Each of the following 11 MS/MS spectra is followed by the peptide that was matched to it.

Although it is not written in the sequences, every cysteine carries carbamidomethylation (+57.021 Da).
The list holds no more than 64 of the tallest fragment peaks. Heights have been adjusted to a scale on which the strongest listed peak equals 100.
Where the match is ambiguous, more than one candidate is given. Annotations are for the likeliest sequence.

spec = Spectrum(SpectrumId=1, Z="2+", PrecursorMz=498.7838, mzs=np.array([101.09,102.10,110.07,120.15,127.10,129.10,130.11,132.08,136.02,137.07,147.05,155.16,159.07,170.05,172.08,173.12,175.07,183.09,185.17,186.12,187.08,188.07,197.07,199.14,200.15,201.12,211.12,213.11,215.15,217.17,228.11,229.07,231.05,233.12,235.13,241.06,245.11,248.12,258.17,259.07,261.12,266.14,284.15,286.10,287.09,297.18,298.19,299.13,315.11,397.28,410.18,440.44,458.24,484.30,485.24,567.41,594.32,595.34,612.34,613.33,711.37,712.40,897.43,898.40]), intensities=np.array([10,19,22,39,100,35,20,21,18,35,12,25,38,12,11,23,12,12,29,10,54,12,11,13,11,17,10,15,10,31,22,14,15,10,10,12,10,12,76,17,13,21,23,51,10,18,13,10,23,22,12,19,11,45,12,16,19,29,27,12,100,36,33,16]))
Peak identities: {"y1-H2O": 137.07, "y1": 155.16, "immonium W": 159.07, "a2": 258.17, "y2-H2O": 266.14, "y2": 284.15, "b2": 286.10, "y3": 397.28, "y4": 484.30, "y4 isotope": 485.24, "y5-H2O": 594.32, "y5-NH3": 595.34, "y5": 612.34, "y5 isotope": 613.33, "y6": 711.37, "y6 isotope": 712.40, "y7": 897.43, "y7 isotope": 898.40}
Sequences that fit:
#1 VWVQSLEK(+8) - 0.99

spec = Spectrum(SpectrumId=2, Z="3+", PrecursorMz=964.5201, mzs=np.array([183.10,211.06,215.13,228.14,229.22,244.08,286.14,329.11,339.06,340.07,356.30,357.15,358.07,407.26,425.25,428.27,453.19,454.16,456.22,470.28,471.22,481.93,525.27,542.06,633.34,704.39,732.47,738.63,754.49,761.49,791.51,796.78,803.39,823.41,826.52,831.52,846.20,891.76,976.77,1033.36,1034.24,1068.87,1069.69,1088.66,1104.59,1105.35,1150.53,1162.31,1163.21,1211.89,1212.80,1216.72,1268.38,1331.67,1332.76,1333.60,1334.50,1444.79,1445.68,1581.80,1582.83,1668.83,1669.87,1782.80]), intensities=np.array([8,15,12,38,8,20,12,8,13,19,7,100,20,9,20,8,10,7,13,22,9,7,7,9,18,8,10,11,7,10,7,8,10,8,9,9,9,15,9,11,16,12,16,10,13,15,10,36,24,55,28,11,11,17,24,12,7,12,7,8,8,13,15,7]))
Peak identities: {"b2-NH3": 211.06, "b2": 228.14, "y2": 286.14, "a3": 329.11, "b3-H2O or y3-H2O": 339.06, "b3-NH3 or y3-NH3": 340.07, "y3 or b3": 357.15, "b4-NH3 or y4-NH3": 453.19, "y4 or b4": 470.28, "y5": 633.34, "y6": 732.47, "y14++": 791.51, "y7": 803.39, "y16++": 891.76, "y18++": 976.77, "y19++": 1033.36, "y20++": 1068.87, "y10": 1088.66, "y21++": 1104.59, "y22++": 1162.31, "y23++ or b23++": 1211.89, "y11": 1216.72, "y24++ or b24++": 1268.38, "y12": 1331.67, "y25++": 1332.76, "y13": 1444.79, "y13 isotope": 1445.68, "y14": 1581.80, "y14 isotope": 1582.83, "y15": 1668.83, "y15 isotope": 1669.87}
Sequences that fit:
#1 LNEIVDAANAVISHIDQTALAVYIAMK(+8) - 0.98

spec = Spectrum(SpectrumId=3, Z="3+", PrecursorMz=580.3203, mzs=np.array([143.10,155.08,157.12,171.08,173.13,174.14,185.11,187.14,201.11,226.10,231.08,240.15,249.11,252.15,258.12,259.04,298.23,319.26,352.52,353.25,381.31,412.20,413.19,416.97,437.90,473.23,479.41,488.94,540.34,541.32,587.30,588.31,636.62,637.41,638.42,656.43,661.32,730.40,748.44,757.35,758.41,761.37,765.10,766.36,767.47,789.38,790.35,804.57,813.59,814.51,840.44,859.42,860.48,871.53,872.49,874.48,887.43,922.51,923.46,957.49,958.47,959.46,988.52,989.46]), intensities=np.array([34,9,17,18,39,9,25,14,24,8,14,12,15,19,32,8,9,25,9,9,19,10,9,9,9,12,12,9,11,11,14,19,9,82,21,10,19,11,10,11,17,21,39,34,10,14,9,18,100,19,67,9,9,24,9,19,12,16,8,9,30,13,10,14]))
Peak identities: {"y1": 185.11, "y2 or b3": 298.23, "y3": 412.20, "b9++": 437.90, "y4": 540.34, "y5": 637.41, "y14++": 765.10, "y6": 766.36, "y6 isotope": 767.47, "y15++": 813.59, "b9": 874.48, "y8": 922.51, "y8 isotope": 923.46}
Sequences that fit:
#1 LPSR(+10)PGAQGVEPQNLR(+10) - 0.99

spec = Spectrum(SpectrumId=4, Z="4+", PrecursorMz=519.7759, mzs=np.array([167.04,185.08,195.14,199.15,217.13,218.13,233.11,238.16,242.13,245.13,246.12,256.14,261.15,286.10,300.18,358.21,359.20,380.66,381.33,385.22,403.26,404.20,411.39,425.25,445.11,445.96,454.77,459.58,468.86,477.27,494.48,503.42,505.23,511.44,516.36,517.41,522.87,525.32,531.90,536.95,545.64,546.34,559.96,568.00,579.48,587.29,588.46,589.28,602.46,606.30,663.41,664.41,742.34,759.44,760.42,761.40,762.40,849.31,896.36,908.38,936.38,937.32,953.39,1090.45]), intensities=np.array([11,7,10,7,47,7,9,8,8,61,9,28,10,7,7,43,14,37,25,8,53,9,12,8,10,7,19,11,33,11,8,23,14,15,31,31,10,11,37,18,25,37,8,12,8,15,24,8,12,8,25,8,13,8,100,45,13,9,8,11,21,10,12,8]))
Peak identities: {"y2-H2O": 238.16, "b3": 242.13, "y2": 256.14, "y6++": 380.66, "y3-H2O": 385.22, "y3": 403.26, "y3 isotope": 404.20, "b10++": 477.27, "y4": 516.36, "b11-H2O++": 536.95, "b11++": 545.64, "b12++": 602.46, "y5": 663.41, "y5 isotope": 664.41, "y6": 760.42, "y6 isotope": 761.40, "b9": 896.36, "b10": 953.39, "b11": 1090.45}
Sequences that fit:
#1 GPSSEAMHVGHLIPFIFTK(+8) - 0.99

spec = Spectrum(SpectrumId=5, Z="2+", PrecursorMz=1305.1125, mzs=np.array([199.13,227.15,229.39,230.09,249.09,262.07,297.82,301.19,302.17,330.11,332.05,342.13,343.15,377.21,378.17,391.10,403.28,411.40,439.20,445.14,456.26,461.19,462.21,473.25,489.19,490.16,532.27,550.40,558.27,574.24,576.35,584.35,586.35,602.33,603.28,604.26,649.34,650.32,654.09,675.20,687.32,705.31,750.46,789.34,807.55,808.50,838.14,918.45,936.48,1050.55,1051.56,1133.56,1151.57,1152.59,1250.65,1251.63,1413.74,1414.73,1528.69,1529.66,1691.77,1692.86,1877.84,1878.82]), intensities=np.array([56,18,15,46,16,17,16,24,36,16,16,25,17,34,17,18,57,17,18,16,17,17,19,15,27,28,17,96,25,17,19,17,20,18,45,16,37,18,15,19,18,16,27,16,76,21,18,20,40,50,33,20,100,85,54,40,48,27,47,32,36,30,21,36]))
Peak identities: {"a2": 199.13, "b2": 227.15, "y2": 302.17, "b3": 342.13, "y3": 403.28, "b4-NH3": 439.20, "b4": 456.26, "y4-H2O": 532.27, "y4": 550.40, "b5-NH3": 586.35, "b5": 603.28, "b5 isotope": 604.26, "y5": 649.34, "y5 isotope": 650.32, "y6": 750.46, "b7": 789.34, "y7": 807.55, "y7 isotope": 808.50, "b8": 918.45, "y8": 936.48, "y9": 1050.55, "y9 isotope": 1051.56, "y10-H2O": 1133.56, "y10": 1151.57, "y10 isotope": 1152.59, "y11": 1250.65, "y11 isotope": 1251.63, "y12": 1413.74, "y12 isotope": 1414.73, "y13": 1528.69, "y13 isotope": 1529.66, "y14": 1691.77, "y14 isotope": 1692.86, "y16": 1877.84}
Sequences that fit:
#1 LIDNFEGEYDYVTNEGTVFTFK(+8) - 0.99

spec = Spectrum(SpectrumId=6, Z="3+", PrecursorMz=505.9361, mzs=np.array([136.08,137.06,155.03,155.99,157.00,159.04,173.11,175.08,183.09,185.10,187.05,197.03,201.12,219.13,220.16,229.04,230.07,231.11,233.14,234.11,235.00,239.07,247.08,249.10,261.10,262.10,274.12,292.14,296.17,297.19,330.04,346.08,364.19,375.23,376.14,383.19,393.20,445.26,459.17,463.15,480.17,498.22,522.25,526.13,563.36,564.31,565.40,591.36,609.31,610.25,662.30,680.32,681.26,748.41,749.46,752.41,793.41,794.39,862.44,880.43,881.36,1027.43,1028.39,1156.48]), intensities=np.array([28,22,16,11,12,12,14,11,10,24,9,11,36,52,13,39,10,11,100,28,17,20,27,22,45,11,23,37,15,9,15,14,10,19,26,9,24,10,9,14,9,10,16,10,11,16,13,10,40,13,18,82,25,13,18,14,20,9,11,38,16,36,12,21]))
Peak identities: {"y1": 155.03, "a2": 233.14, "b2": 261.10, "y2-H2O": 274.12, "y2": 292.14, "y3-H2O": 375.23, "y3-NH3": 376.14, "y3": 393.20, "b8-H2O++": 445.26, "b9++": 498.22, "y4": 522.25, "y5": 609.31, "y5 isotope": 610.25, "y6": 680.32, "y7": 793.41, "y7 isotope": 794.39, "y8-H2O": 862.44, "y8": 880.43, "y8 isotope": 881.36, "y9": 1027.43, "y9 isotope": 1028.39, "y10": 1156.48}
Sequences that fit:
#1 IFVEFSIASETHK(+8) - 0.99

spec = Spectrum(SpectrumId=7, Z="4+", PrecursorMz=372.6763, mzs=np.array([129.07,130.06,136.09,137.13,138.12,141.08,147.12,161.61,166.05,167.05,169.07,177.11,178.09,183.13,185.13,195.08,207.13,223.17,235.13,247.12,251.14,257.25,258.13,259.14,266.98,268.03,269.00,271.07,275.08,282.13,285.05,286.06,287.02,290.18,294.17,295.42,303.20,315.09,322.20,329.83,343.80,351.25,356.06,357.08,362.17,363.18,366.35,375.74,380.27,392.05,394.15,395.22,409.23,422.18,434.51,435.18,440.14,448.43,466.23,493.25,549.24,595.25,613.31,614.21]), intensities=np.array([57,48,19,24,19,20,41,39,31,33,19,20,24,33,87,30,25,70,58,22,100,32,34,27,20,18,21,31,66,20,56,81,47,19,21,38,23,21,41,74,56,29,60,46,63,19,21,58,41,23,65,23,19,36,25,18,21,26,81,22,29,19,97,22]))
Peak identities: {"y1": 185.13, "a2": 223.17, "b2": 251.14, "y2": 322.20, "y6++": 375.74, "b3": 380.27, "y3": 409.23, "y4": 466.23, "y5-H2O": 595.25, "y5": 613.31, "y5 isotope": 614.21}
Sequences that fit:
#1 HLEM(ox)NPHFGSHR(+10) - 0.99

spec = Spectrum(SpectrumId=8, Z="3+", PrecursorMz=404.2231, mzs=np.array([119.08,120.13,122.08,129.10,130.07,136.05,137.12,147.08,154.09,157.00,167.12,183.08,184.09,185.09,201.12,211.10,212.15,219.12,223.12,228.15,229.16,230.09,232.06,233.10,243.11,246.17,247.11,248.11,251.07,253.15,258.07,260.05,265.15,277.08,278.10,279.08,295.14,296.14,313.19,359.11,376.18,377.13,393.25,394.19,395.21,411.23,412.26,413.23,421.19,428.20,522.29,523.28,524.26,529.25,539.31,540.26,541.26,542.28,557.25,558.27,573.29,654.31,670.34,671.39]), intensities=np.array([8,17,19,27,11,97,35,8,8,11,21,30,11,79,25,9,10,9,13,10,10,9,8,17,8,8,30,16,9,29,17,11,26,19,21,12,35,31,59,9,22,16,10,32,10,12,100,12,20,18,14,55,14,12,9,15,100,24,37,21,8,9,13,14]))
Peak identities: {"immonium Y": 136.05, "y1-H2O": 167.12, "y1": 185.09, "b2-H2O": 247.11, "b2": 265.15, "y2-H2O": 295.14, "y2": 313.19, "b3-H2O": 376.18, "b3": 394.19, "y3": 412.26, "y3 isotope": 413.23, "y4": 541.26, "y4 isotope": 542.28, "b4": 557.25, "y5": 654.31, "b5": 670.34}
Sequences that fit:
#1 K(+8)QEYLEVQR(+10) - 0.99

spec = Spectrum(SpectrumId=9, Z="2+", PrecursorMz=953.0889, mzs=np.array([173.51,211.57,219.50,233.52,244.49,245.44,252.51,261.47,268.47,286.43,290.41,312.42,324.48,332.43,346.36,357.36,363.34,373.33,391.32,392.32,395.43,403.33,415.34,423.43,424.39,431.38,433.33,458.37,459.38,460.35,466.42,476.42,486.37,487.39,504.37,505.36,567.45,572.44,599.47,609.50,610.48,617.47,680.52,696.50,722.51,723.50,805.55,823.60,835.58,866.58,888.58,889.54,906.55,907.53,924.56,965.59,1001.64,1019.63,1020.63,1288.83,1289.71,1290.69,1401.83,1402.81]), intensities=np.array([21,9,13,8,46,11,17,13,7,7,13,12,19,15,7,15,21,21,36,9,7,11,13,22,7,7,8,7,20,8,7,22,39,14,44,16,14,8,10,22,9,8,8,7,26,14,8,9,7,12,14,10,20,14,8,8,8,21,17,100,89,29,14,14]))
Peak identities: {"b3": 244.49, "y2": 252.51, "a4": 363.34, "b4-H2O": 373.33, "b4": 391.32, "b4 isotope": 392.32, "y4": 466.42, "a5": 476.42, "b5-H2O": 486.37, "b5-H2O isotope": 487.39, "b5": 504.37, "b5 isotope": 505.36, "y5": 567.45, "b6-H2O": 599.47, "b6": 617.47, "y6": 680.52, "b7-H2O": 696.50, "y7": 866.58, "y8": 965.59, "y11": 1288.83, "y11 isotope": 1289.71, "y12": 1401.83, "y12 isotope": 1402.81}
Sequences that fit:
#1 TAAFLIPLLVWITTLPK(+8) - 0.99

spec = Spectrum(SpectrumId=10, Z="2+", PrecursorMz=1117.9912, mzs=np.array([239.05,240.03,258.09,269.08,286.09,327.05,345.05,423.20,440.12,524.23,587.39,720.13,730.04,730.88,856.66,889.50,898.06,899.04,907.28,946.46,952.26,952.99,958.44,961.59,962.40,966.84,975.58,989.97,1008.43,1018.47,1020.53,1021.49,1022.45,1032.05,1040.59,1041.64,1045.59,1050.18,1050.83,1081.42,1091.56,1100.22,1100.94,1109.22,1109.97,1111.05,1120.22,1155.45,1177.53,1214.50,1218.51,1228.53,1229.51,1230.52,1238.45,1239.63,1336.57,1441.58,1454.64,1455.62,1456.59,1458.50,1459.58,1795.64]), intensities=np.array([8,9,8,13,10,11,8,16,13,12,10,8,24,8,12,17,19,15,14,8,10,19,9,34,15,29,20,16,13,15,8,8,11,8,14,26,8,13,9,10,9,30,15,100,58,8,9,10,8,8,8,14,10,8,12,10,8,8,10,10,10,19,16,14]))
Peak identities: {"b2-H2O": 240.03, "b2": 258.09, "y2-NH3": 269.08, "y2": 286.09, "b3-H2O": 327.05, "b3": 345.05, "y3": 423.20, "b4-H2O": 440.12, "y4": 524.23, "b5-H2O": 587.39, "y11++": 730.04, "y14++": 889.50, "b16++": 975.58, "y8-H2O": 1022.45, "y8": 1040.59, "precursor-H2O++": 1109.22, "precursor-NH3++": 1109.97, "y9": 1155.45, "b10-H2O": 1177.53, "y11-NH3": 1441.58, "y11": 1458.50, "y11 isotope": 1459.58, "b15-NH3": 1795.64}
Sequences that fit:
#1 EQSIFGDHR(+10)DEEEETHMK(+8) - 0.99

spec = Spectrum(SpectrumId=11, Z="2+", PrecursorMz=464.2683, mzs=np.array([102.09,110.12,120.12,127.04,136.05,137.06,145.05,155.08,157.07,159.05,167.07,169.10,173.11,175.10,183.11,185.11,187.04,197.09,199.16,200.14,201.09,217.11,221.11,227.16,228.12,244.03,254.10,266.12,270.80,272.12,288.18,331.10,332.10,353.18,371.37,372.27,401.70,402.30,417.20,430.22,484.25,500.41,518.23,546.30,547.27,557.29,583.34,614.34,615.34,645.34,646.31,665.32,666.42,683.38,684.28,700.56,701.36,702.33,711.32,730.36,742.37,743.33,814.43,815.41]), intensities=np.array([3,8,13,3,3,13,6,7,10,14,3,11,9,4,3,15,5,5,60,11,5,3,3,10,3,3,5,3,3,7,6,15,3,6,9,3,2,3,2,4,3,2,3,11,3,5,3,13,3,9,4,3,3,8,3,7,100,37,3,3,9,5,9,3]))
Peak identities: {"immonium W": 159.05, "y1-H2O": 167.07, "y1": 185.11, "a2": 199.16, "b2": 227.16, "y2-H2O": 254.10, "y2": 272.12, "y3 or b4": 371.37, "y5": 614.34, "y5 isotope": 615.34, "y6-H2O": 683.38, "y6": 701.36, "y6 isotope": 702.33, "y7": 814.43, "y7 isotope": 815.41}
Sequences that fit:
#1 LISGWVSR(+10) - 0.99

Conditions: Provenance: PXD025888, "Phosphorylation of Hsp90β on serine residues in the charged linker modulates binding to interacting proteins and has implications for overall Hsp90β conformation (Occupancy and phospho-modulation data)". The sample is from Homo sapiens. Recorded on Orbitrap Fusion. Fragment tolerance: 0.5 m/z.